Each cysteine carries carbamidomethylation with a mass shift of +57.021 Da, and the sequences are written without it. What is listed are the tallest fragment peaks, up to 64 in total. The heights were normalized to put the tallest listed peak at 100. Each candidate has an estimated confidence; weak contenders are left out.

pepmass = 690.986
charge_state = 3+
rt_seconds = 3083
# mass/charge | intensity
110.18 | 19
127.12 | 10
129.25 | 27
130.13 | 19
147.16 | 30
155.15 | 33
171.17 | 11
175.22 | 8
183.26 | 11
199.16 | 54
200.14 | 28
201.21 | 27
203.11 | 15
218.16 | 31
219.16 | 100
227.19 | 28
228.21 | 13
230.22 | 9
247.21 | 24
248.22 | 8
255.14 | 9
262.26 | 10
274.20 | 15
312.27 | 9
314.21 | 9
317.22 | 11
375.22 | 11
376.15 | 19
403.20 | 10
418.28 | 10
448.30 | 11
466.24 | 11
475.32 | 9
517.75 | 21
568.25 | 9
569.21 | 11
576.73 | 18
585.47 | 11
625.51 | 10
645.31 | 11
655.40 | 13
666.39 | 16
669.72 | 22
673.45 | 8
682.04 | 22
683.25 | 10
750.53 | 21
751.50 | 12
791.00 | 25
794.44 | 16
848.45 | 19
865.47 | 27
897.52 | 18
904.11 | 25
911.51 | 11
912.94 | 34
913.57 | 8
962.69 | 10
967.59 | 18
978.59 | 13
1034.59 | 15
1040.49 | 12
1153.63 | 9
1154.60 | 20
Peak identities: 147.16 -> y1+ +K | 218.16 -> y2+ +A | 317.22 -> y3+ +V | 418.28 -> y4+ +T | 750.53 -> y7+ +GFQ | 897.52 -> y8+ +F | 1034.59 -> y9+ +H | 517.75 -> y9++ | 568.25 -> y10++ +T | 791.00 -> y14++ | 848.45 -> y15++ +D | 912.94 -> y16++ +E | 962.69 -> y17++ +V | 247.21 -> b2+ +M[Oxidation]V | 376.15 -> b3+ +E | 219.16 -> a2+ | 110.18 -> Imm-H | 751.50 -> y7+ isotope
Hits:
* M[Oxidation]VEDSQETTHFGFQTVAK, 99%
Share of listed intensity explained: 38%
Cleavages seen: 12 of 17
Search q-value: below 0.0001
Precursor neutral mass: 2069.936 Da
Stretches of unproven order: S5-T8, G12-Q14

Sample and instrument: The biological source of the sample is Salmonella phage SPN3US. Recorded for this sample: material: cells; medium: M9CA medium with glucose. Proteins were proteolysed with trypsin. The instrument used was Orbitrap Fusion Lumos. Expect fragment mass errors of up to 0.5 m/z.